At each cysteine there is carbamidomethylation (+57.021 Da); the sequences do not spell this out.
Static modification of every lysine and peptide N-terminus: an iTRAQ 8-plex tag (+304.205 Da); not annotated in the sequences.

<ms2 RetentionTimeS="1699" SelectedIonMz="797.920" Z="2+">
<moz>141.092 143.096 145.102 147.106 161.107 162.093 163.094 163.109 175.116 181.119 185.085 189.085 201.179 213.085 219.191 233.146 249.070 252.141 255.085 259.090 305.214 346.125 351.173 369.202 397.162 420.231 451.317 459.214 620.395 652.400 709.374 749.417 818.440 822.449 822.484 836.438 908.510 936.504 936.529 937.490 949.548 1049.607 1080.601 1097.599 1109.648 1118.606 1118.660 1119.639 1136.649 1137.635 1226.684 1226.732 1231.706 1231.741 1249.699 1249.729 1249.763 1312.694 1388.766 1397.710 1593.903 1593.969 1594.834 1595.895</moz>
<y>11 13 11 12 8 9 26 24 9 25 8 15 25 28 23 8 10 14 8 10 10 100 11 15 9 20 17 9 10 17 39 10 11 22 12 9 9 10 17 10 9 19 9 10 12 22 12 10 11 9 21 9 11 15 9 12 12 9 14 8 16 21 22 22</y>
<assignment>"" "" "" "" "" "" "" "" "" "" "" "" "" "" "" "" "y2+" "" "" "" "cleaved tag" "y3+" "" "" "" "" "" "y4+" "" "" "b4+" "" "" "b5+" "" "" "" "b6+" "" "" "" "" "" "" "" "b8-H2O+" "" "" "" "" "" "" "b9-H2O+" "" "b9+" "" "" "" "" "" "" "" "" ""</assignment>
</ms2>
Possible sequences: {"STTDINISLPDD": "99%"}
Calculated mass: 1593.8041 Da
Matched intensity: 25%
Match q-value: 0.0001

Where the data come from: Sample: Arachis hypogaea. Enzyme used for proteolysis: trypsin. Acquisition instrument: TripleTOF 5600.